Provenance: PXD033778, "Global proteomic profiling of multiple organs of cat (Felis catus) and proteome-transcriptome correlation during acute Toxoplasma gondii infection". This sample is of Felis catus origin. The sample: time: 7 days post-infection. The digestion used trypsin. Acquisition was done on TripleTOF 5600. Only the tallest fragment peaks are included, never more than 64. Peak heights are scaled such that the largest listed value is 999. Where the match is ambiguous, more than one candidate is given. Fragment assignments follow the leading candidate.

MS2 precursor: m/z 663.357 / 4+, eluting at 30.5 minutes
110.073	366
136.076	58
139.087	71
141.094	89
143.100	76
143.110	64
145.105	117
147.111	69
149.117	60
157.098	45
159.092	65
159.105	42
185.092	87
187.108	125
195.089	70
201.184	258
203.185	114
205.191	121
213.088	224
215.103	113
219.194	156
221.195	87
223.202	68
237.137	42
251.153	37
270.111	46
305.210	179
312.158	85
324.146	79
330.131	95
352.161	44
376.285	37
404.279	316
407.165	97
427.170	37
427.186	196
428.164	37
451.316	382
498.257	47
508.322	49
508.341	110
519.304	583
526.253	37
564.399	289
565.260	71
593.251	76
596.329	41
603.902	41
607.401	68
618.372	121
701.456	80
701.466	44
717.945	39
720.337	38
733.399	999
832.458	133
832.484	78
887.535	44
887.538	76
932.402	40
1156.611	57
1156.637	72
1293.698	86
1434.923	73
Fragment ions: 110.073 immonium H | 159.092 immonium W | 185.092 PD-CO internal | 187.108 DV-CO internal | 195.089 HG internal | 213.088 PD internal | 215.103 DV internal | 305.210 cleaved tag | 324.146 WH internal | 352.161 DVH internal | 376.285 a1 | 404.279 b1 | 407.165 HGPD internal | 451.316 y1 | 519.304 b2 | 564.399 y2 | 618.372 b3 | 733.399 b4 | 887.538 y4 | 1156.637 y7 | 1293.698 y8
Likeliest peptide: [+304.2054]-VDVDVPDVDVHGPDWHLK[+304.2054] [firm]
Modified residues: an iTRAQ 8-plex tag on the N-terminus and an iTRAQ 8-plex tag on K18
Explained intensity: 58%
Backbone bonds with an ion: 9 of 17
Protein match: AHNAK nucleoprotein (AHNAK, A0ABI8ARF9)
Order taken from the database: V5-V10, G12-D14, W15-H16